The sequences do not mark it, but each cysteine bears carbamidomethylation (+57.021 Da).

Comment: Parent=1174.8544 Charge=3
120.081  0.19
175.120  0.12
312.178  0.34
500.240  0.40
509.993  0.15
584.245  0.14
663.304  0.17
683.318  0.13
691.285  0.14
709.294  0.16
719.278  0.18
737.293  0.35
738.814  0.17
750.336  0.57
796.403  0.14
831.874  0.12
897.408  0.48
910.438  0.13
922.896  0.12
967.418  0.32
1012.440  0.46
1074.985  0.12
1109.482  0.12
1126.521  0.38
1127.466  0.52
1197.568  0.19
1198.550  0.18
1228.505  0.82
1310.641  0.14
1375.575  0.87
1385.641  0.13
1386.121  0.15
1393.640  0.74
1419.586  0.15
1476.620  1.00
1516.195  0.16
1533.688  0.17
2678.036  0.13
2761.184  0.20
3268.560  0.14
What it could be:
1) FDSGSGWPSFHDVINSEAITFTDDFSYGMHR [90%]
PTMs: none
Calculated monoisotopic mass: 3521.5259 Da
Mass error: +4.4 ppm
Matched intensity: 76%
Protein match: Methionine-R-sulfoxide reductase B3 (MSRB3, Q8IXL7)
Organism: Homo sapiens
Precursor neutral mass: 3521.541 Da
Explained peaks:
120.081  0.19 "imm F"
175.120  0.12 "y1+"
312.178  0.34 "y2+"
500.240  0.40 "y4+"
509.993  0.15 "unknown"
584.245  0.14 "int(PSFHD)"
663.304  0.17 "y5+"
683.318  0.13 "int(PSFHDV)"
691.285  0.14 "unknown"
709.294  0.16 "a7+"
719.278  0.18 "b7-H2O+"
737.293  0.35 "b7+"
738.814  0.17 "y12++"
750.336  0.57 "y6+"
796.403  0.14 "unknown"
831.874  0.12 "unknown"
897.408  0.48 "y7+"
910.438  0.13 "unknown"
922.896  0.12 "b17-H2O++"
967.418  0.32 "b18++"
1012.440  0.46 "y8+"
1074.985  0.12 "unknown"
1109.482  0.12 "unknown"
1126.521  0.38 "unknown"
1127.466  0.52 "y9+"
1197.568  0.19 "unknown"
1198.550  0.18 "b22++"
1228.505  0.82 "y10+"
1310.641  0.14 "unknown"
1375.575  0.87 "y11+"
1385.641  0.13 "unknown"
1386.121  0.15 "unknown"
1393.640  0.74 "y24++"
1419.586  0.15 "b13+"
1476.620  1.00 "y12+"
1516.195  0.16 "unknown"
1533.688  0.17 "unknown"
2678.036  0.13 "unknown"
2761.184  0.20 "unknown"
3268.560  0.14 "unknown"

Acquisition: Organism(s): Homo sapiens. Digestion: trypsin. Which fragmentation method? HCD.